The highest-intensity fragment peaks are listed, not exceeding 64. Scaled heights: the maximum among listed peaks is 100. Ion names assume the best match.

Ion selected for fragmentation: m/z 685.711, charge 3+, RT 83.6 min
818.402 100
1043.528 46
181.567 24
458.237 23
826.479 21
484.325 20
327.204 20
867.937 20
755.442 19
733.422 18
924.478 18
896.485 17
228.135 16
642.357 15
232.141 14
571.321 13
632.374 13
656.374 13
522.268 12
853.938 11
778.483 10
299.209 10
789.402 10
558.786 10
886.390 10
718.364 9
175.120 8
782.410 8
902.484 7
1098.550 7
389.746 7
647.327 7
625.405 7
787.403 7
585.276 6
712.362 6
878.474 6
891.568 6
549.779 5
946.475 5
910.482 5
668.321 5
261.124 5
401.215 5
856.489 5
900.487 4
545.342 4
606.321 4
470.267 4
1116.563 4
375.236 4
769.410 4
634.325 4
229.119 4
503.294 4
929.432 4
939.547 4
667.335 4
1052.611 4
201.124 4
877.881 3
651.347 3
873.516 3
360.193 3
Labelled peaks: y1 = 175.12, y3 = 401.22, y4 = 458.24, y5 = 571.32, y6 = 642.36, y7 = 755.44, y8 = 826.48, b2 = 229.12, b6 = 787.40, b7 = 900.49, b9 = 1116.56, b9 2+ = 558.79, b9-H2O = 1098.55, b9-H2O 2+ = 549.78, b10-H2O 2+ = 606.32, a2 = 201.12
Likeliest peptide: VEAM[+15.9949]K[+42.0106]K[+42.0106]LDTIALALGPER [very likely, 85%]
Calculated mass: 2054.1082 Da
Matched intensity: 22%
Backbone bonds with an ion: 11 of 17
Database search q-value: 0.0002
From protein: Protein phosphatase PP2A regulatory subunit A (TPD3, P31383)
Location: 55-72
Species: Saccharomyces cerevisiae
Observed mass: 2054.111 Da
Residues the ladder does not order: V1-E2, A3-K6, D8-T9, P16-E17

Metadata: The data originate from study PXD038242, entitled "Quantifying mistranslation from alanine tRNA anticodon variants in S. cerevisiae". The sample was prepared from Saccharomyces cerevisiae. The sample: material: cells; medium: medium lacking leucine and uracil. Peptides were produced with trypsin as the protease. Run on Orbitrap Eclipse, fragmented with HCD.